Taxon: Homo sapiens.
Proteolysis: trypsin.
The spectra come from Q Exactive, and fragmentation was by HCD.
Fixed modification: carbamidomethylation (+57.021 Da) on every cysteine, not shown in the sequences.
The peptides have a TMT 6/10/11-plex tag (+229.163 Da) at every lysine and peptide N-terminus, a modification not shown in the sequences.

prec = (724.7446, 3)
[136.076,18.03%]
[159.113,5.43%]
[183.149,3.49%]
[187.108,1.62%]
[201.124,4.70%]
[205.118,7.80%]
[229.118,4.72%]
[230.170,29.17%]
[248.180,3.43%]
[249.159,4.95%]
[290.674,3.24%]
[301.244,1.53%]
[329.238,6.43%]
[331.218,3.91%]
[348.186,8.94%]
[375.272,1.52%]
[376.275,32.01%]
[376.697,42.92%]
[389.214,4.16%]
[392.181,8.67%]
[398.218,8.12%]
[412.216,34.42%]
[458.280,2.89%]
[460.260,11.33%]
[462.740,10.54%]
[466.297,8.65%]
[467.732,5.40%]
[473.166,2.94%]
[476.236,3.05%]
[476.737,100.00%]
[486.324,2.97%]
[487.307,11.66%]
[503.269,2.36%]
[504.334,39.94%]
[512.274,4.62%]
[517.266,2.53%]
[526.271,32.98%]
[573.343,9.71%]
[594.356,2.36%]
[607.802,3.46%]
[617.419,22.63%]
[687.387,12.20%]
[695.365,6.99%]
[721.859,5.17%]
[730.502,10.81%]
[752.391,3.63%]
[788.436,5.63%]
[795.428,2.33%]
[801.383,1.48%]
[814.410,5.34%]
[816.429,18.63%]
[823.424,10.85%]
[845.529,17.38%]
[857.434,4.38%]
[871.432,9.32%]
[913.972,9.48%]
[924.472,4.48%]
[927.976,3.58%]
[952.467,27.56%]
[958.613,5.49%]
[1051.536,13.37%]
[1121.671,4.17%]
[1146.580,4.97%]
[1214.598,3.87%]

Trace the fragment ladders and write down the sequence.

The precursor ion at m/z 724.7446 carries charge 3+, so its neutral mass is 2171.212 Da.

The y series goes from the C-terminus, and its starting value is water plus a proton (19.018):
y1 376.275: +357.257 = K(+229.16)
y2 504.334: +128.059 = Q
y3 617.419: +113.085 = L/I
y4 730.502: +113.083 = L/I
y5 845.529: +115.027 = D
y6 958.613: +113.084 = L/I
y7 1121.671: +163.058 = Y
What is left from the last y ion to MH+: 1050.55 = a gap (residues unknown)

b series, reading in from the N-terminus, initial value a proton (1.007):
b1 329.238: +328.231 = V with the terminal +229.16
b2 466.297: +137.059 = H
b ion 695.365: +229.068 = a gap, perhaps D + N
b ion 752.391: +57.026 = G
b ion 823.424: +71.033 = A
b ion 952.467: +129.043 = E
b ion 1051.536: +99.069 = V
b ion 1214.598: +163.062 = Y

Combined: VH[gap 229.068]GAEVYLDLLQK. These steps give only the mass of each gap. Read L as L or I.

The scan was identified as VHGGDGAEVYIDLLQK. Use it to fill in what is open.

229.068 = GGD (calculated 229.070)
Calculated mass 2171.199 Da; observed 2171.212 Da.

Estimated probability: 90%
Assignments:
136.076 Y immonium
201.124 internal-EV-CO
229.118 internal-EV
230.170 cleaved tag
290.674 b4²⁺
301.244 a1
329.238 b1
348.186 b5²⁺
376.275 y1
376.697 b6²⁺
392.181 internal-EVY
412.216 b7²⁺
466.297 b2
467.732 b8-H2O²⁺
476.737 b8²⁺
486.324 y2-H2O
487.307 y2-NH3
504.334 y2
517.266 b9-H2O²⁺
526.271 b9²⁺
607.802 b10²⁺
617.419 y3
695.365 b5
721.859 b12²⁺
730.502 y4
752.391 b6
795.428 a7
823.424 b7
845.529 y5
913.972 y15-NH3²⁺
924.472 a8
952.467 b8
958.613 y6
1051.536 b9
1121.671 y7
1214.598 b10